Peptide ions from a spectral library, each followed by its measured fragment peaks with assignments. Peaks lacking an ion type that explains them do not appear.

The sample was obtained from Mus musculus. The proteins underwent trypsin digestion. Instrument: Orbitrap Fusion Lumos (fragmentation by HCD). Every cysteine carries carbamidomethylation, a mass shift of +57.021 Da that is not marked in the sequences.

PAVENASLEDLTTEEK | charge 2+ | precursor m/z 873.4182
102.056	116	immonium E
129.102	206	y1-H2O
141.102	460	a2
147.113	109	y1
169.097	999	b2
268.166	179	b3
276.155	130	y2
494.222	186	b5-NH3
506.242	180	y4
607.294	134	y5
835.401	145	y7
964.443	130	y8
1164.552	601	y10
1235.599	194	y11
1349.651	155	y12
Reliability: 0.99

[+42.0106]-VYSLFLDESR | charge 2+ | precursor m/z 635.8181
102.055	216	immonium E
114.092	824	a1
120.081	508	immonium F
136.075	544	immonium Y
175.119	223	y1
262.150	276	y2
277.154	999	a2
305.149	323	b2
374.169	548	b3-H2O
391.192	263	y3
392.182	211	b3
506.219	106	y4
619.300	184	y5
766.374	576	y6
879.451	252	y7
880.442	96	b7
966.487	973	y8
1129.546	80	y9
Reliability: 0.85